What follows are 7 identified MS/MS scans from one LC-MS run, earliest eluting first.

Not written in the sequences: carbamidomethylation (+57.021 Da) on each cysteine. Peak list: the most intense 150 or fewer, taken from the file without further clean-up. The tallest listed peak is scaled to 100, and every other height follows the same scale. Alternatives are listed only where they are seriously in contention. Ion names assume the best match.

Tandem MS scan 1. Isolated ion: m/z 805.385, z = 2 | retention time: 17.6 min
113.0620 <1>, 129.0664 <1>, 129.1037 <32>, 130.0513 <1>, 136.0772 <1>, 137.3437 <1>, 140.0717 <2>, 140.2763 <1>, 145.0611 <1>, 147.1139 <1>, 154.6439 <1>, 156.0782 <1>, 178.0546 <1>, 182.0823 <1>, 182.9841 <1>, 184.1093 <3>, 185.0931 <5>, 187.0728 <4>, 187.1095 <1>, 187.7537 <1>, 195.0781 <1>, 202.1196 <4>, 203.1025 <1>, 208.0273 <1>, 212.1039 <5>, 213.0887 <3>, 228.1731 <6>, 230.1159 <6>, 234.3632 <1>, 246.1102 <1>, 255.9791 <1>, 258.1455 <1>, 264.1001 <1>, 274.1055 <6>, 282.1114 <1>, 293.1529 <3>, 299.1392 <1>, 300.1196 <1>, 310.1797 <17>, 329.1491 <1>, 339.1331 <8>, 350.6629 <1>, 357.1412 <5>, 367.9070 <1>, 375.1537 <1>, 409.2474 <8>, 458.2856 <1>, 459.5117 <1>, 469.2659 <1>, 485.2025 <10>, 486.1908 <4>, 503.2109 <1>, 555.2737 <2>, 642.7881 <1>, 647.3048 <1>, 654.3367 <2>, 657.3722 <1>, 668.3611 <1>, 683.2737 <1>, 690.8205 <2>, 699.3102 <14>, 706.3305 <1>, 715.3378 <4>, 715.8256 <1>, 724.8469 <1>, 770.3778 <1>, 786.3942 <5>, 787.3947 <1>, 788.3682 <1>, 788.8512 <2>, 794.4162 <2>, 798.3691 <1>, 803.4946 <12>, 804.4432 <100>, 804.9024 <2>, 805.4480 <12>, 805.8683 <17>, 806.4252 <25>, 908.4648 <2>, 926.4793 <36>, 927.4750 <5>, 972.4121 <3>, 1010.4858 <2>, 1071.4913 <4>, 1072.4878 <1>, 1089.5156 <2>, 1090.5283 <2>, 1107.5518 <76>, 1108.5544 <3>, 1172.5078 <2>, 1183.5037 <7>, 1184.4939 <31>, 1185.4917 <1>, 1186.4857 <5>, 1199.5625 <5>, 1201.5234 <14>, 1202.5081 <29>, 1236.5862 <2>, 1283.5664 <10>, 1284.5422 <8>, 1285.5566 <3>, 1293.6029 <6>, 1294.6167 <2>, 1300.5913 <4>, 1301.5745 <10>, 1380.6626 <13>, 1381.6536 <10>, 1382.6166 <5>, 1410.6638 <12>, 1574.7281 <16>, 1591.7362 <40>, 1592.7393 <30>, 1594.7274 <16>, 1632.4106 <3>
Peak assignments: y1 +Y (182.0823), y2 +K (310.1797), y3 +V (409.2474), y6 +RND (794.4162), y8 +SE (1010.4858), y9 +P (1107.5518), y10 +E (1236.5862), y11 +G (1293.6029), y11^2 (647.3048), y12 +S (1380.6626), y12^2 (690.8205), b2 +QT (230.1159), b5 +SGE (503.2109), b11 (1201.5234), b12 +V (1300.5913), y2-NH3 (293.1529), y9-H2O (1089.5156), y9-NH3 (1090.5283), b2-H2O (212.1039), b2-NH3 (213.0887), b3-H2O (299.1392), b3-NH3 (300.1196), b4-NH3 (357.1412), b5-H2O (485.2025), b5-NH3 (486.1908), b11-H2O (1183.5037), b11-NH3 (1184.4939), b12-NH3 (1283.5664), b13-H2O (1410.6638), b13-NH3^2 (706.3305), a2 (202.1196), internal-SG (145.0611), internal-PS (185.0931), internal-GE (187.0728), internal-VK (228.1731), internal-TSG (246.1102), internal-SGE (274.1055), internal-NDV (329.1491), internal-TSGE (375.1537), internal-PSERND (699.3102), immonium Y (136.0772), y9 M+1 (1108.5544), b11-NH3 M+1 (1185.4917), y11 M+1 (1294.6167)
Possible peptides: {"QTSGEPSERNDVKY": "99%"}
Modifications: none
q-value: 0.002
Neutral mass: 1608.755 Da
Order not shown by the fragments: Q1-T2, S7-E8, R9-D11

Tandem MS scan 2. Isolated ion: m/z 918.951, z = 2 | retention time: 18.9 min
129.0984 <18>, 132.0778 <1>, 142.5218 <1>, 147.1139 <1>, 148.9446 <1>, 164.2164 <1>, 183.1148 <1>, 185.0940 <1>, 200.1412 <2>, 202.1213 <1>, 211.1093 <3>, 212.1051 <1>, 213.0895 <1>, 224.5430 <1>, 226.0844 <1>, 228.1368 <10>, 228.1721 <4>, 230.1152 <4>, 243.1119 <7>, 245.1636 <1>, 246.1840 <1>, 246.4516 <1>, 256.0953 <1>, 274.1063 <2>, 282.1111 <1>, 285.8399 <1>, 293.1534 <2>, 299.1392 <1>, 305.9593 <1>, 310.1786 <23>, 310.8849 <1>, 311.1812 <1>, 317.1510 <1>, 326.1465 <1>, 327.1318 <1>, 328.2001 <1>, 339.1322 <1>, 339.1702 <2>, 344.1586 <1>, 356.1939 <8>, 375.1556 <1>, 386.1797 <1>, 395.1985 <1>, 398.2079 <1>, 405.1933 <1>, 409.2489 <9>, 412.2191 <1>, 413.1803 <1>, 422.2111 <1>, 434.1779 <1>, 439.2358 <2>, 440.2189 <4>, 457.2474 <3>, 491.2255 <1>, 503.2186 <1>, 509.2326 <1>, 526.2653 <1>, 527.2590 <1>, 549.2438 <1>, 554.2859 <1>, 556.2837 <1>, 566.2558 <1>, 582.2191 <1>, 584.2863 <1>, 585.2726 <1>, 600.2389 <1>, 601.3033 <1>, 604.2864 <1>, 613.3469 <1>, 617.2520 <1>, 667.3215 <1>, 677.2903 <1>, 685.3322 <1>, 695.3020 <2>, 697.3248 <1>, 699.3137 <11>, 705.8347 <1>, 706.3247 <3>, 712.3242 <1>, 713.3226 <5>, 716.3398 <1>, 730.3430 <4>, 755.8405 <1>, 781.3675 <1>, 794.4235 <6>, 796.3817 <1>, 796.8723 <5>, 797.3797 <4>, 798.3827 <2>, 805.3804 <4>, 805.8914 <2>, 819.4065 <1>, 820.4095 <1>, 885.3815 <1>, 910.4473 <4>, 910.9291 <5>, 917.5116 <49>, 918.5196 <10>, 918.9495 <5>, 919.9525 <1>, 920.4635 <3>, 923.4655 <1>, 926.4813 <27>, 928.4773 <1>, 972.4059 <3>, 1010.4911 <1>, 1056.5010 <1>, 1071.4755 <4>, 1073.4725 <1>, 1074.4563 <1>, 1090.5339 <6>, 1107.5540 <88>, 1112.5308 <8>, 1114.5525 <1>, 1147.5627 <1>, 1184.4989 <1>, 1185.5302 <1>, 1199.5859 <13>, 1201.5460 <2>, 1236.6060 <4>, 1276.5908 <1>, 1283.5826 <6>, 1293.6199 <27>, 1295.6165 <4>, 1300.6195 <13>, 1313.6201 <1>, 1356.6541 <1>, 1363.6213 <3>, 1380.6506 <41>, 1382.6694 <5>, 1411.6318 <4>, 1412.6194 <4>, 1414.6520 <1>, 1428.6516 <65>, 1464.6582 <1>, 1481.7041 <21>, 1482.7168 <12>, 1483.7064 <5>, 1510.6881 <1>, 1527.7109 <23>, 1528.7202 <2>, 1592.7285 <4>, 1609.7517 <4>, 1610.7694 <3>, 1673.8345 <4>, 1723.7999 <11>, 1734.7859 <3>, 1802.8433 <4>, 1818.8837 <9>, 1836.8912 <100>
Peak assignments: y2 +KY (310.1786), y3 +V (409.2489), y6 +RND (794.4235), y7 +E (923.4655), y8 +S (1010.4911), y9 +P (1107.5540), y9^2 (554.2859), y10 +E (1236.6060), y11 +G (1293.6199), y12 +S (1380.6506), y13 +T (1481.7041), y14 +Q (1609.7517), y14^2 (805.3804), y15 +N (1723.7999), b2 +LN (228.1368), b3 +Q (356.1939), b4 +T (457.2474), b6 +SG (601.3033), b7 +E (730.3430), b11 (1199.5859), b12 +N (1313.6201), b13 +D (1428.6516), b14 +V (1527.7109), y2-NH3 (293.1534), y9-NH3 (1090.5339), y11-NH3 (1276.5908), y12-NH3 (1363.6213), y13-NH3 (1464.6582), y14-NH3 (1592.7285), y14-H2O^2 (796.3817), y14-NH3^2 (796.8723), b2-NH3 (211.1093), b3-NH3 (339.1702), b4-H2O (439.2358), b4-NH3 (440.2189), b5-H2O (526.2653), b5-NH3 (527.2590), b7-H2O (712.3242), b7-NH3 (713.3226), b12-H2O (1295.6165), b13-NH3 (1411.6318), b13-NH3^2 (706.3247), b14-NH3 (1510.6881), b14-NH3^2 (755.8405), b15-H2O^2 (819.4065), a2 (200.1412), a3 (328.2001), parent-NH3^2 (910.4473), parent^2 (918.9495), parent (1836.8912), internal-PS (185.0940), internal-QT-CO (202.1213), internal-QT-H2O (212.1051), internal-VK (228.1721), internal-QT (230.1152), internal-NQ (243.1119), internal-SGE-H2O (256.0953), internal-SGE (274.1063), internal-QTS-H2O (299.1392), internal-QTS (317.1510), internal-NQT-H2O (326.1465), internal-NQT (344.1586), internal-TSGE (375.1556), internal-RND (386.1797), internal-PSERN (584.2863), internal-PSERND (699.3137), y2 M+1 (311.1812), y14-NH3^2 M+1 (797.3797), y13 M+1 (1482.7168), b14 M+1 (1528.7202)
Possible peptides: {"LNQTSGEPSERNDVKY": "99%"}
Modifications: none
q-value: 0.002
Neutral mass: 1835.887 Da
Order not shown by the fragments: K15-Y16

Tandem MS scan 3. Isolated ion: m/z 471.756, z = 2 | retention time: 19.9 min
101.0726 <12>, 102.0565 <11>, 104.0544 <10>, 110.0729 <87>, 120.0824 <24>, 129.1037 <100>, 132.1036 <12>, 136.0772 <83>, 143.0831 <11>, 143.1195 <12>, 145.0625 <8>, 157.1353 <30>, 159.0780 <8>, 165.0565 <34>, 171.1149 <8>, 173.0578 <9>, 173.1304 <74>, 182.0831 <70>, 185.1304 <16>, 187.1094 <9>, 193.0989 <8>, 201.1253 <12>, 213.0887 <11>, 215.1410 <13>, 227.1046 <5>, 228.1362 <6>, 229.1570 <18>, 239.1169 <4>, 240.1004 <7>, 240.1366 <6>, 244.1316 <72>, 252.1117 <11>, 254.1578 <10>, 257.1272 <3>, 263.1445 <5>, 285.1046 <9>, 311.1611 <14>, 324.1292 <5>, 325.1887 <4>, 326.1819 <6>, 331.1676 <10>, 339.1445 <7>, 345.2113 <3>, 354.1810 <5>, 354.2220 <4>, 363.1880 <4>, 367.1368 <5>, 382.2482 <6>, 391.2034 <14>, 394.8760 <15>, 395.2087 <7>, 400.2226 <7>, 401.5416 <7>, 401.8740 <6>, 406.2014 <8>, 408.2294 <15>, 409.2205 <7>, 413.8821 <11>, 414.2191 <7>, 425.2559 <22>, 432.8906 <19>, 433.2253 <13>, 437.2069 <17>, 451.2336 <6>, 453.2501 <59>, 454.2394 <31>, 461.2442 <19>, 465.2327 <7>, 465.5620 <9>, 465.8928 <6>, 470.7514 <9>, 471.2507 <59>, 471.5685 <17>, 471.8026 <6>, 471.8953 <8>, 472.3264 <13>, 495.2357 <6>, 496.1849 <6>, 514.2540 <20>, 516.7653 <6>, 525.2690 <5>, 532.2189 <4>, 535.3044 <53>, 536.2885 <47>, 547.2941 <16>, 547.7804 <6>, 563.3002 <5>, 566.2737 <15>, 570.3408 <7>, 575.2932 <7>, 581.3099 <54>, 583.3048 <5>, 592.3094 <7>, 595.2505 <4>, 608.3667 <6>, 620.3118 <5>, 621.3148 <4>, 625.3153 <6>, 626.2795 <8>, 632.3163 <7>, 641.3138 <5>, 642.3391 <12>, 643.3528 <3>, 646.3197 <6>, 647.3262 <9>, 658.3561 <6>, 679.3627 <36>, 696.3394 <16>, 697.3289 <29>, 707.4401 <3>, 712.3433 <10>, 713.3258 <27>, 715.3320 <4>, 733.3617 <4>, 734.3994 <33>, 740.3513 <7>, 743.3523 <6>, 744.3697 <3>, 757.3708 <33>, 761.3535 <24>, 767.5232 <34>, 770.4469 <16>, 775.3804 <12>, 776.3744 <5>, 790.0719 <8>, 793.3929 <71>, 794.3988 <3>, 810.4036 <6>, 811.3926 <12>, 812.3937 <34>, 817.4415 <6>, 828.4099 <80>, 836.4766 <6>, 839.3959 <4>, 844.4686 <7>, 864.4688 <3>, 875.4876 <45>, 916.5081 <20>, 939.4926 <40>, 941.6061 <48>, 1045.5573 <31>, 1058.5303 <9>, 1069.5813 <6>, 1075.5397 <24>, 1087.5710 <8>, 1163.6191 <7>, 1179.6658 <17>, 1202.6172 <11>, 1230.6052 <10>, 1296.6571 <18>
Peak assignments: y1 +L (132.1036), y2 +M (263.1445), y4 +HN (514.2540), y5 +K (642.3391), y6 +D (757.3708), y7 +A (828.4099), b2 +IA (185.1304), b6 (679.3627), b7 +M (810.4036), y5-NH3 (625.3153), y6-NH3 (740.3513), y7-NH3 (811.3926), y7-NH3^2 (406.2014), b5-H2O (547.2941), a2 (157.1353), parent^2 (471.2507), immonium M (104.0544), immonium H (110.0729), y7-NH3 M+1 (812.3937)
Possible peptides: {"IADKHNML with an M+1 precursor": "95%"}
Modifications: none
Neutral mass: 941.497 Da (M+1 peak)
Order not shown by the fragments: H5-N6

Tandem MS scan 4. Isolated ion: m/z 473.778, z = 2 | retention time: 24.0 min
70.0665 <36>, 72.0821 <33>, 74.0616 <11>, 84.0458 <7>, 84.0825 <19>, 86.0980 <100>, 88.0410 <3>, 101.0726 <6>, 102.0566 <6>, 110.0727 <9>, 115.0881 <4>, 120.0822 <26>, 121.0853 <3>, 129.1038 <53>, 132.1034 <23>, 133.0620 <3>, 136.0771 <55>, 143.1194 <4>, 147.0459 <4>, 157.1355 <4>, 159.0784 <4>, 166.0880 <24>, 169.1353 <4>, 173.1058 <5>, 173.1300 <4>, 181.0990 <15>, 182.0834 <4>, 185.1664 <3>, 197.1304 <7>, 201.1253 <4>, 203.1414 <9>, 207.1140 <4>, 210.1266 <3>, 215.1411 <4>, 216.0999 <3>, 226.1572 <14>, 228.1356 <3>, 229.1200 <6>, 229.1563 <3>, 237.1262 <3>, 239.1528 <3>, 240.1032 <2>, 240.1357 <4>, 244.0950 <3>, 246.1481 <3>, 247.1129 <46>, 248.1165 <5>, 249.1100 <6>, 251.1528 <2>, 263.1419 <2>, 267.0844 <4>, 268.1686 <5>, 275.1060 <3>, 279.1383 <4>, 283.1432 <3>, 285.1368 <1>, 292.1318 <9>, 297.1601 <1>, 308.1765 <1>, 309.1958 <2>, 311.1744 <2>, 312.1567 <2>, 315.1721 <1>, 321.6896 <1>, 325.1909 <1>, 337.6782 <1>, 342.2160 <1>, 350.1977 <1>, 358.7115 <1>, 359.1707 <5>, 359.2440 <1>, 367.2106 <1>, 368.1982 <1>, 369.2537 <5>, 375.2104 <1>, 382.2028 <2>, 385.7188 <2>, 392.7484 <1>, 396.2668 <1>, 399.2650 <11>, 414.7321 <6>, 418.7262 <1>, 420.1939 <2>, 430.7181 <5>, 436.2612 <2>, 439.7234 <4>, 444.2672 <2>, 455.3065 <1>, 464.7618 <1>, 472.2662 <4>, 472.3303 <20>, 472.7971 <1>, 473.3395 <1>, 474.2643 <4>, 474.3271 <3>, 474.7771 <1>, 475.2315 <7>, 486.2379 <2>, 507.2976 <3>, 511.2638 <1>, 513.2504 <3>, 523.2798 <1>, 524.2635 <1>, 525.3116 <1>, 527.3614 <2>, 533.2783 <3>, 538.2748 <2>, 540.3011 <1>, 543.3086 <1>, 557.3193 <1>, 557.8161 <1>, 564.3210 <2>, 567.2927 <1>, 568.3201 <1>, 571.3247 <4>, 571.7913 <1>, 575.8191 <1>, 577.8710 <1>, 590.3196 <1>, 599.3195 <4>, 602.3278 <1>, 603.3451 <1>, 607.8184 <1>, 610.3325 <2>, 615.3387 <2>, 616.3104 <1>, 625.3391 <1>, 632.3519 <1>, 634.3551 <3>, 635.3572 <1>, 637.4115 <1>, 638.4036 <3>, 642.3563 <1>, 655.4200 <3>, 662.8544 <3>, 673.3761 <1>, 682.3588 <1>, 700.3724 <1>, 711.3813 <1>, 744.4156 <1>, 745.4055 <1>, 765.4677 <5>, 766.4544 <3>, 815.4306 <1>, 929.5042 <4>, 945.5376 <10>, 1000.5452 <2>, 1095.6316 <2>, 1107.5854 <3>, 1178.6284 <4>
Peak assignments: y1 +L (132.1034), y2 +A (203.1414), y4 +PV (399.2650), y5 +K (527.3614), y6 +Q (655.4200), b2 +YQ (292.1318), b3 +Q (420.1939), b6 +KPV (744.4156), y7-NH3 (766.4544), b2-NH3 (275.1060), internal-PVA (268.1686), internal-KPVA (396.2668), immonium P (70.0665), immonium V (72.0821), immonium Q-NH3 (84.0458), immonium K-NH3 (84.0825), immonium L/I (86.0980), immonium Q (101.0726), immonium Y (136.0771)
Possible peptides: {"YQQKPVAL": "85%"}
Modifications: none
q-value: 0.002
Neutral mass: 945.541 Da
Order not shown by the fragments: Y1-Q2, P5-V6

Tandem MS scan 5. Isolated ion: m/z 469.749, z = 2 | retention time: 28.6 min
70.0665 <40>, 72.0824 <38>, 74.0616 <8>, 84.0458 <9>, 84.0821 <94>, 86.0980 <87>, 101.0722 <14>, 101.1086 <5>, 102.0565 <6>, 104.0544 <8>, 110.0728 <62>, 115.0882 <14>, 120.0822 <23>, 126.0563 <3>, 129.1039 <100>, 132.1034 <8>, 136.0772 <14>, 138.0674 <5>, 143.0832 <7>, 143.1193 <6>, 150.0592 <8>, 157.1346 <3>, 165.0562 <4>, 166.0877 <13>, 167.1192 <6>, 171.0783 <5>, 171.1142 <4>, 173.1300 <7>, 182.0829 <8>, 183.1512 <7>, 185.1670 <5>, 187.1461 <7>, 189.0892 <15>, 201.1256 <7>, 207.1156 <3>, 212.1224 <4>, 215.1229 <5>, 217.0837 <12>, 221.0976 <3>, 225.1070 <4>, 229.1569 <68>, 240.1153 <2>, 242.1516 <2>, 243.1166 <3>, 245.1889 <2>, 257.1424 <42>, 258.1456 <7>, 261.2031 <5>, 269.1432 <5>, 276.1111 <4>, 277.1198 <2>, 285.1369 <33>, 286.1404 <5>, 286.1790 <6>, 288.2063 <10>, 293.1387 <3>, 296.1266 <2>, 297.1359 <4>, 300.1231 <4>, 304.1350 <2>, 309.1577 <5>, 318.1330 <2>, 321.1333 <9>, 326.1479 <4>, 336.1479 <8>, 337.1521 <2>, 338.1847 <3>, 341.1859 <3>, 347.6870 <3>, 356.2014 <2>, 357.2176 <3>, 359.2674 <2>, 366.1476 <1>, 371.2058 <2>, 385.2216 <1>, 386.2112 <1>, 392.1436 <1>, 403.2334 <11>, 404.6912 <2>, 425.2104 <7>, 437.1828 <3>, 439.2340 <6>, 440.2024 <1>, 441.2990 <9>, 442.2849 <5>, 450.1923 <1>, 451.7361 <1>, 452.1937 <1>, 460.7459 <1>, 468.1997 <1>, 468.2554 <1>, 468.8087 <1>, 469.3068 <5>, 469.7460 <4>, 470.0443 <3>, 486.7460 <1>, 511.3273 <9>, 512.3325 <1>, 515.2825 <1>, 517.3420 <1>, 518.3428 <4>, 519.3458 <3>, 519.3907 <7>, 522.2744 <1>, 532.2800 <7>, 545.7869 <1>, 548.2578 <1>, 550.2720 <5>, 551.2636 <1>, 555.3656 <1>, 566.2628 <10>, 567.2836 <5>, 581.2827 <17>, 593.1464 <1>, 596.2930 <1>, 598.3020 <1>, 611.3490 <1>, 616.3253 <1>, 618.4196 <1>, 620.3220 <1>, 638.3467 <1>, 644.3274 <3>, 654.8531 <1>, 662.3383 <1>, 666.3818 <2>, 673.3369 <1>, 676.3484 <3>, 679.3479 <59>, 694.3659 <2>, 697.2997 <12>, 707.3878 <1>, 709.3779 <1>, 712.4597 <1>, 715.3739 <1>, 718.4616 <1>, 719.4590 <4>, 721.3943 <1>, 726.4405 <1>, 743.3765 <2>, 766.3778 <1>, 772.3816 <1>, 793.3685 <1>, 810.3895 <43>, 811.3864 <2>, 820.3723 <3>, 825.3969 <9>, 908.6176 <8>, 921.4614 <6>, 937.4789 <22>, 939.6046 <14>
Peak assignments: y1 +L (132.1034), y2 +R (288.2063), y3 +D (403.2334), y4 +E (532.2800), y5 +F (679.3479), y6 +M (810.3895), b5^2 (326.1479), y3-H2O (385.2216), y3-NH3 (386.2112), y6-NH3 (793.3685), b2-NH3 (243.1166), a1 (101.1086), parent-H2O^2 (460.7459), parent^2 (469.7460), immonium E-H2O (84.0458), immonium K-NH3 (84.0821), immonium L/I (86.0980), immonium E (102.0565), immonium M (104.0544), immonium F (120.0822), y6 M+1 (811.3864)
Possible peptides: {"KMFEDRL": "98%"}
Modifications: none
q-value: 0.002
Neutral mass: 937.483 Da
Order not shown by the fragments: none

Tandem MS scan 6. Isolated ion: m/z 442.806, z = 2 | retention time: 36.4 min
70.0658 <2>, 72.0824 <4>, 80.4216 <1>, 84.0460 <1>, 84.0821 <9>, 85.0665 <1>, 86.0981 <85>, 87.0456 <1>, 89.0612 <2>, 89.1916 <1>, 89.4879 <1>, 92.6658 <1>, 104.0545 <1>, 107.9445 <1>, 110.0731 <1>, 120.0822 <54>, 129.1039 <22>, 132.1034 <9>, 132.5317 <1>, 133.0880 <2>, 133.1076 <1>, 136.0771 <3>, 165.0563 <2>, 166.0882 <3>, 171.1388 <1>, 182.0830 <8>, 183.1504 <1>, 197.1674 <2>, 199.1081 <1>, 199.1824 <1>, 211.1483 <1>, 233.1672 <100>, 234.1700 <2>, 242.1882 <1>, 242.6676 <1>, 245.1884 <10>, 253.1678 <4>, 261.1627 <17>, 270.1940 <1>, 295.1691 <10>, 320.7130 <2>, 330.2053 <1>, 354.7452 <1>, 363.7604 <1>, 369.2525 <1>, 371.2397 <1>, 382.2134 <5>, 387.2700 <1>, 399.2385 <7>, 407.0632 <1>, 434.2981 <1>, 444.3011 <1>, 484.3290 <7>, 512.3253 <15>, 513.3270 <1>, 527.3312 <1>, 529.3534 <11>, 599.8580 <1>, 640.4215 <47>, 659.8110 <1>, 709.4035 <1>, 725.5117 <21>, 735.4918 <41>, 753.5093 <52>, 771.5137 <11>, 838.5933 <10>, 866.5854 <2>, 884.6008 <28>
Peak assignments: y1 +L (132.1034), y2 +L (245.1884), y6 (771.5137), b2 +LR (270.1940), b3 +E (399.2385), b4 +I (512.3253), b5 +K (640.4215), b5^2 (320.7130), b6 +L (753.5093), b2-NH3 (253.1678), b3-NH3 (382.2134), b6-H2O (735.4918), a3 (371.2397), a4 (484.3290), a6 (725.5117), parent-NH3^2 (434.2981), parent (884.6008), internal-IK (242.1882), internal-REIK (527.3312), immonium E-H2O (84.0460), immonium K-NH3 (84.0821), immonium L/I (86.0981), y1 M+1 (133.1076), b4 M+1 (513.3270)
Possible peptides: {"LREIKLL": "98%"}
Modifications: none
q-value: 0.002
Neutral mass: 883.597 Da
Order not shown by the fragments: none

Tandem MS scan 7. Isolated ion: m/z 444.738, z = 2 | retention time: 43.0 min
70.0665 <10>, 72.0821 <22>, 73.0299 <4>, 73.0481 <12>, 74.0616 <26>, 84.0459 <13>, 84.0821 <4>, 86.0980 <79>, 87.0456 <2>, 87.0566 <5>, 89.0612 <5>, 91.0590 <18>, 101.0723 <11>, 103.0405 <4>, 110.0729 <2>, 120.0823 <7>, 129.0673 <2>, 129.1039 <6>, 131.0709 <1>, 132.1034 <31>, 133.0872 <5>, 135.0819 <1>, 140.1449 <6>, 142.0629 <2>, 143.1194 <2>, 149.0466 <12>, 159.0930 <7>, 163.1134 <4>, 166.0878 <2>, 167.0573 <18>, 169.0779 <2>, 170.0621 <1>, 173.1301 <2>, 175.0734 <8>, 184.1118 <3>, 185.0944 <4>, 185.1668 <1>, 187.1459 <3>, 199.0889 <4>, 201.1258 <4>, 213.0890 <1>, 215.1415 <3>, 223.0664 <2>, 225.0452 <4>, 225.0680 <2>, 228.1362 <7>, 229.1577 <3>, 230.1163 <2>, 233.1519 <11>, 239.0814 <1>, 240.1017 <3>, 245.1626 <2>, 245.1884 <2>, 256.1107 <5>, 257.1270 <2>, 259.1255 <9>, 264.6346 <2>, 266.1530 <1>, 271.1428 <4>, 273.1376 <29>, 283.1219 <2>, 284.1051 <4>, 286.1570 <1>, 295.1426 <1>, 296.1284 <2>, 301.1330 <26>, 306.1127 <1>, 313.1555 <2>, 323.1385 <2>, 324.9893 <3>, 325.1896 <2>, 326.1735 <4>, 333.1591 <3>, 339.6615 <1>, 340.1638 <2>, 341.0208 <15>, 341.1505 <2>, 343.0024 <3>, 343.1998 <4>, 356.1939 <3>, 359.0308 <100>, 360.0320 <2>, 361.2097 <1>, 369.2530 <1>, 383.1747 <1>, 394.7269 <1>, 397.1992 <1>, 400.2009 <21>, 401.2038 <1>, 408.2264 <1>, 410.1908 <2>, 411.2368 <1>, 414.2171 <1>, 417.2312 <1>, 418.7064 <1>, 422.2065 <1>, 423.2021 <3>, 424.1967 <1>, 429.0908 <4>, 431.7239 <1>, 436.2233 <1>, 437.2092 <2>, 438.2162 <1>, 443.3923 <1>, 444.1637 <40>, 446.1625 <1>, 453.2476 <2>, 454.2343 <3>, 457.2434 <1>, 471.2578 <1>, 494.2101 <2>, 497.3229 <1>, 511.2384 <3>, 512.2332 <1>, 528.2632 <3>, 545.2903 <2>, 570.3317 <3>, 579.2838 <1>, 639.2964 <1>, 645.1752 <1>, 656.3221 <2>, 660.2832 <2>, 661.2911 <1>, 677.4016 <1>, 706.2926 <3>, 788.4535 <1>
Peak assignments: y1 +L (132.1034), y2 +T (233.1519), y3 +Q (361.2097), b2 +NW (301.1330), b3 +V (400.2009), b4 +Q (528.2632), b5 +Q (656.3221), y2-H2O (215.1415), y3-H2O (343.1998), y4-H2O (471.2578), y5-H2O (570.3317), b2-H2O (283.1219), b2-NH3 (284.1051), b3-NH3 (383.1747), b4-NH3 (511.2384), b5-NH3 (639.2964), a1 (87.0566), a2 (273.1376), parent-NH3^2 (436.2233), internal-VQQ (356.1939), internal-WVQ (414.2171), internal-VQQT (457.2434), immonium V (72.0821), immonium T (74.0616), immonium Q-NH3 (84.0459), immonium L/I (86.0980), immonium Q (101.0723), immonium W (159.0930), b3 M+1 (401.2038)
Possible peptides: {"NWVQQTL": "99%"}
Modifications: none
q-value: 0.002
Neutral mass: 887.461 Da
Order not shown by the fragments: N1-W2

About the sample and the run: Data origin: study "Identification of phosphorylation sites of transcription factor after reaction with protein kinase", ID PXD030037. The analysed material came from Malus domestica. In vitro kinase reaction products separated by 10% SDS-PAGE and stained with Coomassie; in-gel chymotrypsin digestion; nanoflow UPLC on an in-house C18 column (6-95% acetonitrile); Q Exactive top-20 data-dependent acquisition. Experimental condition: extract: in-gel chymotrypsin digest. Digested with chymotrypsin. Mass spectrometer used: Q Exactive.